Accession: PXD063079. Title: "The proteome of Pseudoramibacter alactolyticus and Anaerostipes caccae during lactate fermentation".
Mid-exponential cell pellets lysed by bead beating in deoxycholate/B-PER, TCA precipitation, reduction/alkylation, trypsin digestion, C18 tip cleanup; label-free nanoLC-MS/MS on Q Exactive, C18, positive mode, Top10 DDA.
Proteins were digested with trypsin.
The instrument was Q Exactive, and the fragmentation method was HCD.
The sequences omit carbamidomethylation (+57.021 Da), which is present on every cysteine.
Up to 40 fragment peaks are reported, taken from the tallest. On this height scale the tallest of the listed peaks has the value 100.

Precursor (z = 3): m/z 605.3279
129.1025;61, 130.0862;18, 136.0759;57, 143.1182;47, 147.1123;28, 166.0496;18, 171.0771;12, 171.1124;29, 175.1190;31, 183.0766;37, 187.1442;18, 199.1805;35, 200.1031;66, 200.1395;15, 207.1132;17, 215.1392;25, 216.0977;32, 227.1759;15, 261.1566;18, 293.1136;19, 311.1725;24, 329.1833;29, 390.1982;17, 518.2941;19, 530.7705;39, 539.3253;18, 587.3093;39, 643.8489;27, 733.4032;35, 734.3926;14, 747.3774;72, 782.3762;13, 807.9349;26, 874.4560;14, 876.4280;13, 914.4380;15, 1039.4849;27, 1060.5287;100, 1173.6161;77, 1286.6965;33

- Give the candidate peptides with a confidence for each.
  AQNTIIIGENELKENK (99%)

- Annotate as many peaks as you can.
  129.1025,y1-H2O
130.0862,y1-NH3
143.1182,internal IG-CO
147.1123,y1
171.1124,internal IG
183.0766,b2-NH3
187.1442,internal TI-CO
199.1805,internal II-CO
200.1031,b2
215.1392,internal TI
216.0977,internal NT
227.1759,internal II
261.1566,y2
311.1725,internal NTI-H2O
329.1833,internal NTI
390.1982,y3
518.2941,y4
530.7705,y9++
587.3093,y10++
643.8489,y11++
807.9349,y14++
874.4560,y7
1060.5287,y9
1173.6161,y10
1286.6965,y11

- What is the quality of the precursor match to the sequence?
  Using the theoretical m/z of 605.3267, one obtains an error of +2.1 ppm.

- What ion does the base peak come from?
  Identity of m/z 1060.5287: y9 - the last 9 residues (GENELKENK), charge 1+.

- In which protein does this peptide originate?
  Histidine--tRNA ligase (hisS, B0MCP9, Anaerostipes caccae), residues 359 to 374.